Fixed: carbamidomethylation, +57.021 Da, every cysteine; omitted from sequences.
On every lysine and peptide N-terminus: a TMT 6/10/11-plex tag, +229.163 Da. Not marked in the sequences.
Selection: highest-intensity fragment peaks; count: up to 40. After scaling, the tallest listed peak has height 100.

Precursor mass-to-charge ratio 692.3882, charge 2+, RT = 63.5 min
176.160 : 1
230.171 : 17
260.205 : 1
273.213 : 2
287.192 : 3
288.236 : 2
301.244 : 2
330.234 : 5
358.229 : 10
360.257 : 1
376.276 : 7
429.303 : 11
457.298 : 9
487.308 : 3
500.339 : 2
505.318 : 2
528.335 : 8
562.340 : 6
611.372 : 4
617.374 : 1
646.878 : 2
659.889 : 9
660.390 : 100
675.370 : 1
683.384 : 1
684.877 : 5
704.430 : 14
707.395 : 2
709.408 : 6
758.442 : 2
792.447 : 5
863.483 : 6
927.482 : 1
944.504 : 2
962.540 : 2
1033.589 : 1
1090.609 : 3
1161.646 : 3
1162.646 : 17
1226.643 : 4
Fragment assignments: 230.17 [whole tag], 287.19 [b1], 330.23 [a2], 358.23 [b2], 376.28 [y1], 429.30 [a3], 457.30 [b3], 487.31 [y2-18], 500.34 [a4], 505.32 [y2], 528.34 [b4], 562.34 [y3], 611.37 [b5-64], 660.39 [prec-64^2+], 675.37 [b5], 683.38 [prec-18^2+], 709.41 [y4], 758.44 [b6-64], 792.45 [y5-64], 863.48 [y6-64], 927.48 [y6], 944.50 [b8-64], 962.54 [y7-64], 1033.59 [y8-64]
Plausible peptides:
* GAVAM[Oxidation]FGEK (99%)
Elemental formula: C56[13C]8H104N12[15N]2O17S | Monoisotopic mass: 1382.7634 Da | Precursor error: -1.1 ppm | Share of listed intensity explained: 75% | Cleavages seen: 8 of 8

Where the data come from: The sample was sourced from Synechococcus elongatus PCC 7942 = FACHB-805. The sample: strain: PCC 7942; time: dusk; extract: insoluble pellet fraction. Proteins were cut into peptides with trypsin. Fragmentation by HCD; spectra measured on Orbitrap Fusion Lumos.